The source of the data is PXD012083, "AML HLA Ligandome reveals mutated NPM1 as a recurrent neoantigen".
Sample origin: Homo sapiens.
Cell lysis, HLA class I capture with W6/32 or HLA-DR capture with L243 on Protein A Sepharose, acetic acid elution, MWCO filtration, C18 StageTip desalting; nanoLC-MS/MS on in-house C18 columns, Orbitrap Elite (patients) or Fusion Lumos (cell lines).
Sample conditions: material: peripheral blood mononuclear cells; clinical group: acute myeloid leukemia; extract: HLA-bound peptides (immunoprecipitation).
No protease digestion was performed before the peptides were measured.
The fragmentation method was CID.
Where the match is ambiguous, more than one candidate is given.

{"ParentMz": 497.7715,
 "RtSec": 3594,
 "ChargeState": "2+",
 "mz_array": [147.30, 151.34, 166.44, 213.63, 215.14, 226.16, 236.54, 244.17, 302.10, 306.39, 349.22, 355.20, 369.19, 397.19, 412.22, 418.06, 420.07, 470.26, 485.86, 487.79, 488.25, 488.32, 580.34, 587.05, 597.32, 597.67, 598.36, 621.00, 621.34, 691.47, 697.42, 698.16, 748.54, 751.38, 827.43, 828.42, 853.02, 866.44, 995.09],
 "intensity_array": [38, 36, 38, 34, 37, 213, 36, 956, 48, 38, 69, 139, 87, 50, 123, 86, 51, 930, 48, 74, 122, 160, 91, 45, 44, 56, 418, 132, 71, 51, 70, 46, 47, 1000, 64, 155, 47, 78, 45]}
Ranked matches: {"[Gln->pyro-Glu]-QWVKPEPK": "98%"}
PTMs: cyclisation to pyroglutamate on the N-terminus; Molecular formula: C48H71N11O12; Monoisotopic mass: 993.5284 Da; Explained intensity: 69%; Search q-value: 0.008; From protein: Ribosome biogenesis protein BRX1 homolog (BRIX1, Q8TDN6); Residues: 319-326; Organism: Homo sapiens; Measured neutral mass: 993.528 Da; Residues the ladder does not order: Q1-W2, P5-E6, P7-K8
Labelled peaks:
* 244.17 = y2
* 470.26 = y4
* 598.36 = y5
* 697.42 = y6
* 349.22 = y6++
* 397.19 = b3
* 751.38 = b6
* 226.16 = y2-H2O
* 355.20 = y3-H2O
* 580.34 = y5-H2O
* 369.19 = a3